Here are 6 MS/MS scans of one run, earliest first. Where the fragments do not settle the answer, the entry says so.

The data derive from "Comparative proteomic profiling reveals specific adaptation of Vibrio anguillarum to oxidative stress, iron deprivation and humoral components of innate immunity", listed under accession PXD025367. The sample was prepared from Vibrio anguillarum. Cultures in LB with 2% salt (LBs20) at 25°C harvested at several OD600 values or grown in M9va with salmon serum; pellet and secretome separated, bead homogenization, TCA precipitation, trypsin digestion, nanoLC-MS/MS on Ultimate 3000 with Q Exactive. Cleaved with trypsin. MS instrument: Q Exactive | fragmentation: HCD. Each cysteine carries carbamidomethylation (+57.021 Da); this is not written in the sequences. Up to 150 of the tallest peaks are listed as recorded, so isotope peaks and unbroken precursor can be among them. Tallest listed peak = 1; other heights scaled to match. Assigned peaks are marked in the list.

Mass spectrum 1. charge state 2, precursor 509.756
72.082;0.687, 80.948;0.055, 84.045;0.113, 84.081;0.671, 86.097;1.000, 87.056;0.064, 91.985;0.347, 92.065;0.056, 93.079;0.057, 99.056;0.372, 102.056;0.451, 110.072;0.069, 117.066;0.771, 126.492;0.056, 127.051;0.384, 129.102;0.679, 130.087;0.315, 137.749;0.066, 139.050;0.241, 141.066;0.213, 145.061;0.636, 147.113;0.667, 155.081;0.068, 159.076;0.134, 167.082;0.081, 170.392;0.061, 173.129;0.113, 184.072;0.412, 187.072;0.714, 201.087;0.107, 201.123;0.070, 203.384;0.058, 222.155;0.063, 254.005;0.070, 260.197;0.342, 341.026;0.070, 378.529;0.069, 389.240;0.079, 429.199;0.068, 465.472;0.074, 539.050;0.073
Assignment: unassigned

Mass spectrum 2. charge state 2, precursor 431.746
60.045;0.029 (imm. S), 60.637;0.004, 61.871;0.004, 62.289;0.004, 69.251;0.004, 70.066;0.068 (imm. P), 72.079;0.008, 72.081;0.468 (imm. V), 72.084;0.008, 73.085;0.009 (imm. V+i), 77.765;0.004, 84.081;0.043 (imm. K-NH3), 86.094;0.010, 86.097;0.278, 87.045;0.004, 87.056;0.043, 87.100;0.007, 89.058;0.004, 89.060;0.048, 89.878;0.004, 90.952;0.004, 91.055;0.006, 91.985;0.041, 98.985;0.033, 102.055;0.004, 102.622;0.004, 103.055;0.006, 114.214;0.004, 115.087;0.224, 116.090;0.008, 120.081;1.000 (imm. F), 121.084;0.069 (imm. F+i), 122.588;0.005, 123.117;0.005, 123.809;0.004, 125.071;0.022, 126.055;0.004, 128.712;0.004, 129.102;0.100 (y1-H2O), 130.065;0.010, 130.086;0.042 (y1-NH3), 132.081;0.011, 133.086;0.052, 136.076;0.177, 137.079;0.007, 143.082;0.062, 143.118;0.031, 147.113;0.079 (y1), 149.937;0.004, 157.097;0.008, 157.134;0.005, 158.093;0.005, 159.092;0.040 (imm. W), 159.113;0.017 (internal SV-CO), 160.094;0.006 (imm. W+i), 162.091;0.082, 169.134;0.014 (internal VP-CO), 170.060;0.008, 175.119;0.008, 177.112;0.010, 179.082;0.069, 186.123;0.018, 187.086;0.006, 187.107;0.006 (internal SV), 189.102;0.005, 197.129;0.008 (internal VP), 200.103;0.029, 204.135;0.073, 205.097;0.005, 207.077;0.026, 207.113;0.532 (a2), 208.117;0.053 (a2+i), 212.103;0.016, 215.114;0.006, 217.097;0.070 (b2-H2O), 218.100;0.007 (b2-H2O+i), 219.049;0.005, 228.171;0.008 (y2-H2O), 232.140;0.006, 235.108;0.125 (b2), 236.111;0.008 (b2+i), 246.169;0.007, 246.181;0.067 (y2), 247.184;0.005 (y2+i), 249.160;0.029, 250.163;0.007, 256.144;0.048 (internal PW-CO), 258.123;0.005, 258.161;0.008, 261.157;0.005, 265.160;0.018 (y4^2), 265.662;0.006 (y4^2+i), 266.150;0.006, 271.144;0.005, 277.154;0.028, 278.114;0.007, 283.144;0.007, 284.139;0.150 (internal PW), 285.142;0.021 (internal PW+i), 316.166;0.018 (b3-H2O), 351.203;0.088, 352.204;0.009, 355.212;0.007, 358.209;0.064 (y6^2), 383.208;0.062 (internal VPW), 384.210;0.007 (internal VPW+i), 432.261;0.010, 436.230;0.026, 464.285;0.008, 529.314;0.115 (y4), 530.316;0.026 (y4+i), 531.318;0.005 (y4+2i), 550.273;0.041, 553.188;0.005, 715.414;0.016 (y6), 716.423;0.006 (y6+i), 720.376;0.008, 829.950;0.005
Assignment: FSVPWVK [moderate]

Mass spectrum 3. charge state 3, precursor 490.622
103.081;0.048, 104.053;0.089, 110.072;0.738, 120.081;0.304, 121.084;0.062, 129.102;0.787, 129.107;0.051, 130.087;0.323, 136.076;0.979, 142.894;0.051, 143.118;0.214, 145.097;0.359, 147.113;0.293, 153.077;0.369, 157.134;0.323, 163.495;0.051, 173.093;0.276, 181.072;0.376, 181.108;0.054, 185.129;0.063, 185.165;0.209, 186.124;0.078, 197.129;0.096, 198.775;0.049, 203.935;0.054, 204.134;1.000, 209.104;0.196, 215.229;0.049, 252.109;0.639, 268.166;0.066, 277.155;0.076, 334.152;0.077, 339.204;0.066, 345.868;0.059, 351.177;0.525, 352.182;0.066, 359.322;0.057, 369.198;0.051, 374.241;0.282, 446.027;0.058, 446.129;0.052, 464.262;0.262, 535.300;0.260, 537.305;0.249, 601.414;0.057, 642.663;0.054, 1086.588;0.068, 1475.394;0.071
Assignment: not identified

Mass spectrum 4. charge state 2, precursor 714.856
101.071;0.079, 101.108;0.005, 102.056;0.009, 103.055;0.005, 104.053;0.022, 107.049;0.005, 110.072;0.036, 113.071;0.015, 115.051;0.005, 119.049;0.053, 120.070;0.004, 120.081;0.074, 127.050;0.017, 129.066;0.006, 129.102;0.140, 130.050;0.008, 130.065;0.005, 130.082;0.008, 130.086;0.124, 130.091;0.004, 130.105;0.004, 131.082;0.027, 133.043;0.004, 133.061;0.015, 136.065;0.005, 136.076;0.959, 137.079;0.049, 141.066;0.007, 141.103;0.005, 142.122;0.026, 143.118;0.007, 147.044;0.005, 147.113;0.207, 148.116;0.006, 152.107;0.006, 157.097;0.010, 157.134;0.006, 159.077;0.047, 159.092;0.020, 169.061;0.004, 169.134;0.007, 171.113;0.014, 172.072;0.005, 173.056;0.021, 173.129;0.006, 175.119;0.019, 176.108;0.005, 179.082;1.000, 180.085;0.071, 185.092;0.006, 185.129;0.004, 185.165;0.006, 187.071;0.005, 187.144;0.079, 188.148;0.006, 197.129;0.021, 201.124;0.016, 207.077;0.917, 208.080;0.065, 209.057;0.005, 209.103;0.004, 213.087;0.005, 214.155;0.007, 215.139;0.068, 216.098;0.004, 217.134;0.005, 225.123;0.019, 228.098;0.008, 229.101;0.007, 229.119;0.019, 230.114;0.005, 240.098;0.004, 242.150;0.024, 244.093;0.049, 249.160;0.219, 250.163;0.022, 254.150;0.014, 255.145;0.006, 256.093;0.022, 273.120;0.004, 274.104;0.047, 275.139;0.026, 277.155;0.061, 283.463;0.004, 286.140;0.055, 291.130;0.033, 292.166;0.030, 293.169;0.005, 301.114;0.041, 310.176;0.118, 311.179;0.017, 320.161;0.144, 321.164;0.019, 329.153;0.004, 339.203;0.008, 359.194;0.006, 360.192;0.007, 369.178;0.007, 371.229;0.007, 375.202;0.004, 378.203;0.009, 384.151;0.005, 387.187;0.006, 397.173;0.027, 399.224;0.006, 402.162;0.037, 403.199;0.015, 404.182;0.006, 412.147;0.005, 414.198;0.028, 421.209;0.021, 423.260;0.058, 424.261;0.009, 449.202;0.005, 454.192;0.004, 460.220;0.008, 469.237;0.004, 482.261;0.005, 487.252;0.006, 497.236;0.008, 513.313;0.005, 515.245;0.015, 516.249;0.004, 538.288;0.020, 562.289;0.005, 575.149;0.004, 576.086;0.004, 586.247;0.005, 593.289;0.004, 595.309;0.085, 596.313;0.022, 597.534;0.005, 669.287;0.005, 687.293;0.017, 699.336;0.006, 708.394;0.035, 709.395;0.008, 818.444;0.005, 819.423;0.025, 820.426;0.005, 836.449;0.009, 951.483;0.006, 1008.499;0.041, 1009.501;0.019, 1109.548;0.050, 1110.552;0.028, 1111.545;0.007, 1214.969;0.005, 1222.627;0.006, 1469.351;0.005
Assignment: unassigned

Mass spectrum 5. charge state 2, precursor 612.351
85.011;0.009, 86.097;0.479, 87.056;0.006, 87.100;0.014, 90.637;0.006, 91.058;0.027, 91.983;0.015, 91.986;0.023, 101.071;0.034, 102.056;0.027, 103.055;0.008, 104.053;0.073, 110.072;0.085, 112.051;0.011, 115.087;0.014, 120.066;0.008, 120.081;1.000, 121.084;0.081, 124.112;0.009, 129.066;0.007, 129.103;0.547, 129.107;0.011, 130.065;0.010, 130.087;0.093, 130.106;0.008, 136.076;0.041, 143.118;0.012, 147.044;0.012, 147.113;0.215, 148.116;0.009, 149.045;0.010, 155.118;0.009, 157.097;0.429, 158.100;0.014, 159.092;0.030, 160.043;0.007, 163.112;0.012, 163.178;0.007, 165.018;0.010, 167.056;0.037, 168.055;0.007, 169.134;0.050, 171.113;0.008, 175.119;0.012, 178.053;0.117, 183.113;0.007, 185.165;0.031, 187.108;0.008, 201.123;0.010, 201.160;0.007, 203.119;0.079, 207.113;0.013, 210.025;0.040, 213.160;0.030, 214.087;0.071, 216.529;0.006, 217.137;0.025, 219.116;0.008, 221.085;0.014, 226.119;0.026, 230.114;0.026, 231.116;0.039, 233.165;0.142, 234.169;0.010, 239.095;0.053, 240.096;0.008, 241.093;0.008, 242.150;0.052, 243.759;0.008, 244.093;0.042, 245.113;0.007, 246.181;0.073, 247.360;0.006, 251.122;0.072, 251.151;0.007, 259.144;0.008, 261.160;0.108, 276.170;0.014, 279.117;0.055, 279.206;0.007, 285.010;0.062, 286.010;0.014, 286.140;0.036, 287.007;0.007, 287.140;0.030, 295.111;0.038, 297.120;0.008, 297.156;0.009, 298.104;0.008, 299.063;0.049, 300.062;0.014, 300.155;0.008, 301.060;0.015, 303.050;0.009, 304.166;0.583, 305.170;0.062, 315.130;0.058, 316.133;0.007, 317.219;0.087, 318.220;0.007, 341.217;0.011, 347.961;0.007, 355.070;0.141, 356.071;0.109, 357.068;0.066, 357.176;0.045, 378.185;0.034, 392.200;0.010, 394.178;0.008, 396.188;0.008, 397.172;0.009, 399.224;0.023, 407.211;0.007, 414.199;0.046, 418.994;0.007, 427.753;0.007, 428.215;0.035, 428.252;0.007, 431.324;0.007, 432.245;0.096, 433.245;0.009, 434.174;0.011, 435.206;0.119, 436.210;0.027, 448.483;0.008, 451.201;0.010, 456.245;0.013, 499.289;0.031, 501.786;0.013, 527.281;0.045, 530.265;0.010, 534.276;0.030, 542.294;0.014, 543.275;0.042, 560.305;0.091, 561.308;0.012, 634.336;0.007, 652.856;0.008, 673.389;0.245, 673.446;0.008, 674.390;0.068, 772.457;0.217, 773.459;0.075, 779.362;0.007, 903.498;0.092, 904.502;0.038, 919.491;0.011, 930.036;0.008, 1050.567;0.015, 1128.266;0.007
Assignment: unidentified

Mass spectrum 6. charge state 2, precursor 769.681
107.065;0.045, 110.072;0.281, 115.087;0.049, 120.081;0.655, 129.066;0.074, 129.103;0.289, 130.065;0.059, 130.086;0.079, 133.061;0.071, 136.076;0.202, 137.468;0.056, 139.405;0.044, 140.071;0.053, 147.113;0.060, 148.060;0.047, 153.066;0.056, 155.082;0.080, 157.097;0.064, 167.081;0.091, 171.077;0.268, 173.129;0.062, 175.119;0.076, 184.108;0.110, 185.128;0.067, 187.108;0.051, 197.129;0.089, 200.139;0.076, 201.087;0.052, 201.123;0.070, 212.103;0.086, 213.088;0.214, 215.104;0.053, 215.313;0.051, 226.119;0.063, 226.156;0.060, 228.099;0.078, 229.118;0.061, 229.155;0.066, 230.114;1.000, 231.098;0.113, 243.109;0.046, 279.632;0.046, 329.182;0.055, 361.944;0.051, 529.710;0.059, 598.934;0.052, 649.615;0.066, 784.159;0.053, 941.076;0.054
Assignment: unassigned